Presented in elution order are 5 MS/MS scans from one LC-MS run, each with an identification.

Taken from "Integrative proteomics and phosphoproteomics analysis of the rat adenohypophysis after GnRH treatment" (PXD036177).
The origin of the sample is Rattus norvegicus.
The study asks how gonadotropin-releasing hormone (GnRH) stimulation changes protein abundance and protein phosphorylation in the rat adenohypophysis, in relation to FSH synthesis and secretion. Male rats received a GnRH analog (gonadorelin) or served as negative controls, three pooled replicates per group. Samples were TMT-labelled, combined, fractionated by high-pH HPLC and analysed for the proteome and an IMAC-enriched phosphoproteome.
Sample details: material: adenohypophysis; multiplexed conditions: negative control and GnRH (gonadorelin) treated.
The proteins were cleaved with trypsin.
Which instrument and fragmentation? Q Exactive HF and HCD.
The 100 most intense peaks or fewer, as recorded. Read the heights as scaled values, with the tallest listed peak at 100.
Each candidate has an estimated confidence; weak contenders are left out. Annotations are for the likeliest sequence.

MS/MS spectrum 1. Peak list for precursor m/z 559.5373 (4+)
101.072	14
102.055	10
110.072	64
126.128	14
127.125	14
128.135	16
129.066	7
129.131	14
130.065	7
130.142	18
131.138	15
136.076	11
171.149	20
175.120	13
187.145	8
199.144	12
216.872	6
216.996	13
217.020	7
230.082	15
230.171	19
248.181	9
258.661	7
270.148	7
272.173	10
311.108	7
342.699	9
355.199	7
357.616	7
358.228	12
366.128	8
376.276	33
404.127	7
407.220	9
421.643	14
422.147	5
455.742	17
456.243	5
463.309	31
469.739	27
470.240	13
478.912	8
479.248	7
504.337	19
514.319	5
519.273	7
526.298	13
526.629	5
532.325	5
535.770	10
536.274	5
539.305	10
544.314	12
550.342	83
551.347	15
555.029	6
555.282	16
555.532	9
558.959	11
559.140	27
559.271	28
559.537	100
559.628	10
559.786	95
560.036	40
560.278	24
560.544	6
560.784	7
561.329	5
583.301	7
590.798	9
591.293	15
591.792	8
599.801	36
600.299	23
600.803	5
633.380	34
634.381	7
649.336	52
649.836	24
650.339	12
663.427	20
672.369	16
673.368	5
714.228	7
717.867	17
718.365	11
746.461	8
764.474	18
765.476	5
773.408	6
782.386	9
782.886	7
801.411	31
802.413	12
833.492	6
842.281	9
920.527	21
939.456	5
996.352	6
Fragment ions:
- 175.12: y1
- 272.17: y2
- 342.70: y5^2
- 407.22: y6^2
- 535.77: y8^2
- 599.80: y9^2
- 649.34: y10^2
- 717.87: y11^2
- 478.91: y11^3
- 782.39: y12^2
- 939.46: y14^2
- 358.23: b1
- 544.31: b2
- 672.37: b3
- 801.41: b4
- 469.74: b5^2
- 519.27: b6^2
- 583.30: b7^2
- 539.31: y4-17
- 590.80: y9-18^2
- 591.29: y9-17^2
- 526.30: b2-18
- 555.03: prec-18^4
- 555.28: prec-17^4
- 559.54: prec^4
- 101.07: immonium Q
- 102.06: immonium E
- 110.07: immonium H
- 230.17: cleaved tag
- 126.13: reporter
- 127.13: reporter
- 128.14: reporter
- 129.13: reporter
- 130.14: reporter
- 131.14: reporter
- 470.24: b5^2 isotope
- 479.25: y11^3 isotope
- 536.27: y8^2 isotope
- 555.53: prec-17^4 isotope
- 559.79: prec^4 isotope
- 560.04: prec^4 2nd isotope
- 591.79: y9-17^2 isotope
- 600.30: y9^2 isotope
- 600.80: y9^2 2nd isotope
- 649.84: y10^2 isotope
- 650.34: y10^2 2nd isotope
- 673.37: b3 isotope
- 718.37: y11^2 isotope
- 782.89: y12^2 isotope
- 802.41: b4 isotope
Best hit: [TMT6plex]-QWQEHVQQEEQQRPR (prob. 99%)
Theoretical neutral mass: 2234.1144 Da; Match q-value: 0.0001; Measured neutral mass: 2234.120 Da; Stretches of unproven order: Q8-E9, Q11-R13

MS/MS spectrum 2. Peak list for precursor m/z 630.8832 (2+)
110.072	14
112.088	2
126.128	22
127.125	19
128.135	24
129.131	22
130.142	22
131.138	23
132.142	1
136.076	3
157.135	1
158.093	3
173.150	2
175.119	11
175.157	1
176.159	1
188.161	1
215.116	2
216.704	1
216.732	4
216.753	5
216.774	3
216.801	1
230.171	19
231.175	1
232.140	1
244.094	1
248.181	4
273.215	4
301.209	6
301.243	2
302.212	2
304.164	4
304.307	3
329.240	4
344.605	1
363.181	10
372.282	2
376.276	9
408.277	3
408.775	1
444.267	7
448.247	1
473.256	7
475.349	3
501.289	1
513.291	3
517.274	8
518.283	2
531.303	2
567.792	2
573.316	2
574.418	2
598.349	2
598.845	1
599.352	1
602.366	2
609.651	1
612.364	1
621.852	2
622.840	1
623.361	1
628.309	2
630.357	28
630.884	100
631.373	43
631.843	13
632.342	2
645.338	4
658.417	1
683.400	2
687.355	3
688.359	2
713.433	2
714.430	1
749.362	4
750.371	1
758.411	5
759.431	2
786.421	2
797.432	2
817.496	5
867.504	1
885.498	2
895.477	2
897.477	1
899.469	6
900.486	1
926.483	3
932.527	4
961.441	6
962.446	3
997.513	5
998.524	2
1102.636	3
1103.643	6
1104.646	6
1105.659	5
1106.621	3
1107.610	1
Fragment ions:
- 376.28: y1
- 475.35: y2
- 574.42: y3
- 817.50: y6
- 932.53: y7
- 329.24: b1
- 444.27: b2
- 501.29: b3
- 687.36: b5
- 786.42: b6
- 885.50: b7
- 301.24: a1
- 630.88: prec^2
- 230.17: cleaved tag
- 126.13: reporter
- 127.13: reporter
- 128.14: reporter
- 129.13: reporter
- 130.14: reporter
- 131.14: reporter
- 132.14: reporter isotope
- 231.18: cleaved tag isotope
- 688.36: b5 isotope
Best hit: [TMT6plex]-VDGGEVVK[TMT6plex] (prob. 99%)
Theoretical neutral mass: 1259.7491 Da; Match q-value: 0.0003; Measured neutral mass: 1259.752 Da; Stretches of unproven order: G4-E5
Another precursor seems to contribute: [TMT6plex]-QDPLNEAHLQPTSGR (3+, m/z 631.33): y1 175.12, y2 232.14, b2 473.26, y5 517.27, y6 645.34, b4 683.40, y8 895.48, b6 926.48, b7 997.51

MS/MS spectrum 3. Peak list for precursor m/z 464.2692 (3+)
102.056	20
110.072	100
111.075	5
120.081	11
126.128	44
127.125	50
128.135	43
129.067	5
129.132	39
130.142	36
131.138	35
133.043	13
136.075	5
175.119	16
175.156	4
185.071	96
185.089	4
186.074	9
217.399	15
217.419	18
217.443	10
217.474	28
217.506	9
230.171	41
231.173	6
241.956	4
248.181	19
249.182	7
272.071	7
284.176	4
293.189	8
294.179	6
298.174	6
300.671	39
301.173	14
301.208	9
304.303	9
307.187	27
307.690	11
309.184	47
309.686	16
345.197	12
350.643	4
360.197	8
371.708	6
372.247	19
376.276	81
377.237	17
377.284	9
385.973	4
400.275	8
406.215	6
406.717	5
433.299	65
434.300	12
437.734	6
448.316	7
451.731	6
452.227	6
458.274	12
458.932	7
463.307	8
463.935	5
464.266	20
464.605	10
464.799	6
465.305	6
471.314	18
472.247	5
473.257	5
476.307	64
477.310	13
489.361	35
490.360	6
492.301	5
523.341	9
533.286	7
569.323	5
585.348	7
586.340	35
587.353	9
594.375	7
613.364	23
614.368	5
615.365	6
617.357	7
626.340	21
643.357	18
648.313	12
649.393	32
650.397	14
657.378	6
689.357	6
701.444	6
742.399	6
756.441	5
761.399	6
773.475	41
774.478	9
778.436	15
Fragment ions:
- 376.28: y1
- 489.36: y2
- 649.39: y3
- 778.44: y4
- 377.24: b1
- 476.31: b2
- 613.36: b3
- 307.19: b3^2
- 742.40: b4
- 371.71: b4^2
- 451.73: b5^2
- 761.40: y4-17
- 448.32: a2
- 458.27: prec-18^3
- 464.27: prec^3
- 102.06: immonium E
- 110.07: immonium H
- 120.08: immonium F
- 133.04: immonium C(cam)
- 230.17: cleaved tag
- 126.13: reporter
- 127.13: reporter
- 128.14: reporter
- 129.13: reporter
- 130.14: reporter
- 131.14: reporter
- 111.08: immonium H isotope
- 231.17: cleaved tag isotope
- 307.69: b3^2 isotope
- 377.28: y1 isotope
- 464.61: prec^3 isotope
- 477.31: b2 isotope
- 490.36: y2 isotope
- 614.37: b3 isotope
- 650.40: y3 isotope
Best hit: [TMT6plex]-FVHEC[Carbamidomethyl]IK[TMT6plex] (prob. 99%)
Theoretical neutral mass: 1389.7844 Da; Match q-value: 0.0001; Measured neutral mass: 1389.786 Da; Stretches of unproven order: none

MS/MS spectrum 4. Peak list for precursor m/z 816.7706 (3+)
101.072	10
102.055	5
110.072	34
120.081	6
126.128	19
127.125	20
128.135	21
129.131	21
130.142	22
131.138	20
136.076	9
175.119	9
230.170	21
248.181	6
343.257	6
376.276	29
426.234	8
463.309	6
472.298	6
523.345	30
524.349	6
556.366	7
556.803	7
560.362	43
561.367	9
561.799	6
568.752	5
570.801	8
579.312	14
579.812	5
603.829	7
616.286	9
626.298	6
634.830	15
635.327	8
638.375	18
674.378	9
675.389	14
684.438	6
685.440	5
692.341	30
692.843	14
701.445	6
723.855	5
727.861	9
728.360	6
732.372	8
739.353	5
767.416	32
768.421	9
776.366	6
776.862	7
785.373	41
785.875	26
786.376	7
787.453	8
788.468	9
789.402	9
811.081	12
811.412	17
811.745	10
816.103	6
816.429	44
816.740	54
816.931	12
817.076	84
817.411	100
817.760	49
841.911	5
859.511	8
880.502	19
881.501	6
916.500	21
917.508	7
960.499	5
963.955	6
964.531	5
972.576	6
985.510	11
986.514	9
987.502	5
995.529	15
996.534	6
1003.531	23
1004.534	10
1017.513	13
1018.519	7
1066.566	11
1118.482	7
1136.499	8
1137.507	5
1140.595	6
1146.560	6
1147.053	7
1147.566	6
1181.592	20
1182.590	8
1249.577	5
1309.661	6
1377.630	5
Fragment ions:
- 376.28: y1
- 463.31: y2
- 560.36: y3
- 675.39: y4
- 788.47: y5
- 859.51: y6
- 732.37: b6
- 1136.50: b10
- 1249.58: b11
- 1377.63: b12
- 1118.48: b10-18
- 811.08: prec-17^3
- 101.07: immonium Q
- 102.06: immonium E
- 230.17: cleaved tag
- 126.13: reporter
- 127.13: reporter
- 128.14: reporter
- 129.13: reporter
- 130.14: reporter
- 131.14: reporter
- 561.37: y3 isotope
- 811.41: prec-17^3 isotope
- 811.75: prec-17^3 2nd isotope
- 1137.51: b10 isotope
Best hit: [TMT6plex]-TEGSGASDDSLQVLALDPSK[TMT6plex] (prob. 99%)
Theoretical neutral mass: 2447.2797 Da; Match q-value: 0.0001; Measured neutral mass: 2447.290 Da; Stretches of unproven order: T1-A6, S7-S10, V13-L14

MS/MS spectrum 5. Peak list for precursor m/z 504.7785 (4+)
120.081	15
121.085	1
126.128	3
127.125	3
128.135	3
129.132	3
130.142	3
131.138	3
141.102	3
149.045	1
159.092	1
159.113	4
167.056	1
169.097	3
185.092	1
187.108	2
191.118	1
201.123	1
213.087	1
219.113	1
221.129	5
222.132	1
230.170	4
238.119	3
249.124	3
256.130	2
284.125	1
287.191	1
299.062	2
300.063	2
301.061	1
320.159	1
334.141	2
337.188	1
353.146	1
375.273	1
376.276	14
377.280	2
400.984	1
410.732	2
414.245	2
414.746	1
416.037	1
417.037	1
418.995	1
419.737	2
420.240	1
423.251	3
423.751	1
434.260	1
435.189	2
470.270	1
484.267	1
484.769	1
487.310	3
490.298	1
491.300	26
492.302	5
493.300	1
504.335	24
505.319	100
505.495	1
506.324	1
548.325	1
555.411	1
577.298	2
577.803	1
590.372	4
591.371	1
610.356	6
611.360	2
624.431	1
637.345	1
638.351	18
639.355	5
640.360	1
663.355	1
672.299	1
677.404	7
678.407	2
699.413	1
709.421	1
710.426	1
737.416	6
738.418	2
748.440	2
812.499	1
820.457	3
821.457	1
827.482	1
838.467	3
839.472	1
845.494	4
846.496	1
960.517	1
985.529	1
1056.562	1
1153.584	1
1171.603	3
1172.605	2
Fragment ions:
- 376.28: y1
- 491.30: y2
- 590.37: y3
- 677.40: y4
- 748.44: y5
- 845.49: y6
- 423.25: y6^2
- 960.52: y7
- 287.19: b1
- 434.26: b2
- 638.35: b4
- 737.42: b5
- 838.47: b6
- 985.53: b7
- 1056.56: b8
- 1171.60: b9
- 827.48: y6-18
- 414.25: y6-18^2
- 820.46: b6-18
- 1153.58: b9-18
- 610.36: a4
- 709.42: a5
- 141.10: PA-28 internal
- 159.11: SV-28 internal
- 169.10: PA internal
- 185.09: DP-28 internal
- 187.11: SV internal
- 191.12: FA-28 internal
- 201.12: VT internal
- 213.09: DP internal
- 219.11: FA internal
- 221.13: TF-28 internal
- 238.12: PAS-18 internal
- 249.12: TF internal
- 256.13: PAS internal
- 284.13: ADP internal
- 320.16: TFA internal
- 334.14: FAD internal
- 435.19: TFAD internal
- 120.08: immonium F
- 230.17: cleaved tag
- 126.13: reporter
- 127.13: reporter
- 128.14: reporter
- 129.13: reporter
- 130.14: reporter
- 131.14: reporter
- 121.09: immonium F isotope
- 222.13: TF-28 internal isotope
- 377.28: y1 isotope
- 414.75: y6-18^2 isotope
- 423.75: y6^2 isotope
- 492.30: y2 isotope
- 591.37: y3 isotope
- 611.36: a4 isotope
- 639.36: b4 isotope
- 640.36: b4 2nd isotope
- 678.41: y4 isotope
- 710.43: a5 isotope
- 738.42: b5 isotope
- 821.46: b6-18 isotope
- 839.47: b6 isotope
- 846.50: y6 isotope
- 1172.61: b9 isotope
Best hit: [TMT6plex]-GFGFVTFADPASVDK[TMT6plex] (prob. 99%)
Theoretical neutral mass: 2015.0770 Da; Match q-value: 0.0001; Measured neutral mass: 2015.085 Da; Stretches of unproven order: G3-F4